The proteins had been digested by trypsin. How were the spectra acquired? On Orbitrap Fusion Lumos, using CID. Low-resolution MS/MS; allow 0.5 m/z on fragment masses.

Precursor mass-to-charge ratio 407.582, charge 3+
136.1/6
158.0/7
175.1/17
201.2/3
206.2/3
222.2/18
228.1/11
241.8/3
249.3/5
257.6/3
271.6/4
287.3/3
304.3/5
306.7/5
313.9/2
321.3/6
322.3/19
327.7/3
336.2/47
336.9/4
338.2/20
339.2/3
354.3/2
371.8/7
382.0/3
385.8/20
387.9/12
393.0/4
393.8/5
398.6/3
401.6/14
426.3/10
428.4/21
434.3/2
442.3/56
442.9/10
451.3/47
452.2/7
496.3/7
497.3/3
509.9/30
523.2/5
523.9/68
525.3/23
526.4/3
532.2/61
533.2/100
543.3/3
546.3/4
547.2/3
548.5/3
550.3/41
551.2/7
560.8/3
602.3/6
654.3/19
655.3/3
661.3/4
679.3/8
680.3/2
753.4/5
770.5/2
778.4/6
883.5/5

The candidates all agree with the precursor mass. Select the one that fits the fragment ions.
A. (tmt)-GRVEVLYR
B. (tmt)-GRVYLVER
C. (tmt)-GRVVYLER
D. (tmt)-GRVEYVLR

Answer: A

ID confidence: 0.99
Explained peaks: 136.1 Imm-Y, 158.0 y1-NH3, 175.1 y1, 222.2 b2++, 287.3 b1, 336.2 b4++, 338.2 y2, 385.8 b5++, 401.6 precursor-H2O+++, 426.3 b2-NH3, 442.3 b6++, 451.3 y3, 452.2 y3 13C, 523.9 b7++, 525.3 b3-NH3, 526.4 b3-NH3 13C, 550.3 y4, 551.2 y4 13C, 654.3 b4-NH3, 655.3 b4-NH3 13C, 661.3 y5-H2O, 679.3 y5, 680.3 y5 13C, 753.4 b5-NH3, 770.5 b5, 778.4 y6, 883.5 b6